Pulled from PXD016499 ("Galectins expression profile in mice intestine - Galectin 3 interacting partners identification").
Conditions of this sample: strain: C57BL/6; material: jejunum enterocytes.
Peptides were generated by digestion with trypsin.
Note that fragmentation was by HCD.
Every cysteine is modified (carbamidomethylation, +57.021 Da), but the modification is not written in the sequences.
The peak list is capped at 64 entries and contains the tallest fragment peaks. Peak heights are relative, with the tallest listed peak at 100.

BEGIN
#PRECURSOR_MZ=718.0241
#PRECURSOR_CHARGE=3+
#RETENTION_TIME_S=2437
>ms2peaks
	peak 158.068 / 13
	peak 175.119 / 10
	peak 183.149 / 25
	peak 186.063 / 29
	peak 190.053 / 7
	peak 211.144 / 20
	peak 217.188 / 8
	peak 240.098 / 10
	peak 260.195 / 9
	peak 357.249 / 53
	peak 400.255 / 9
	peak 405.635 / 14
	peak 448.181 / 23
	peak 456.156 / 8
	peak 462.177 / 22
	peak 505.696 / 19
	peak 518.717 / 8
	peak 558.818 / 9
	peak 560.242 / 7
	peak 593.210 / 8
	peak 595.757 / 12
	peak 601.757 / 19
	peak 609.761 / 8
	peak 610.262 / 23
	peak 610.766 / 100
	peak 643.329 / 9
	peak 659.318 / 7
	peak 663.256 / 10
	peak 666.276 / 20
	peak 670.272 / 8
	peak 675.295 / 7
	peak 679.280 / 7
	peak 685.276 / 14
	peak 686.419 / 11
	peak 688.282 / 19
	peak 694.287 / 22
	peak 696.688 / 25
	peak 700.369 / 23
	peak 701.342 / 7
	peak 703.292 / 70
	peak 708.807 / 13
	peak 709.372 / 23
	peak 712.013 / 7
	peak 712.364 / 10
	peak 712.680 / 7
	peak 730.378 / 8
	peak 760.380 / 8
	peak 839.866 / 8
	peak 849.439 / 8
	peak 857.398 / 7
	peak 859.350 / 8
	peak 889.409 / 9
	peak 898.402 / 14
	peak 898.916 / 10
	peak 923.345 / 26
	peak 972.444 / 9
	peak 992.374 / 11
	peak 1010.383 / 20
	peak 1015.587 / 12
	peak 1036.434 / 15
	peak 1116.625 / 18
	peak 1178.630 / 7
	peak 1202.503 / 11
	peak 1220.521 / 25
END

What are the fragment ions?
260.195: y2 | 357.249: y3 | 686.419: y6 | 1015.587: y9 | 1116.625: y10 | 558.818: y10^2 | 190.053: b1 | 456.156: b3 | 593.210: b4 | 405.635: b6^2 | 923.345: b7 | 462.177: b7^2 | 1036.434: b8 | 518.717: b8^2 | 898.402: b15^2 | 859.350: b7-64 | 560.242: b9-18^2 | 839.866: b14-18^2 | 889.409: b15-18^2 | 696.688: precursor-64^3 | 712.013: precursor-18^3

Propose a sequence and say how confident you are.
(ac)-M(ox)EHHCGLITSNKETVPLK (confidence 0.99)

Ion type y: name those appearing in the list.
y2, y3, y6, y9 and y10.

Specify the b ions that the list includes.
b1, b3, b4, b6, b7, b8 and b15.

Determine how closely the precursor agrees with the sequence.
Using the theoretical m/z of 718.0224, one obtains an error of +2.4 ppm.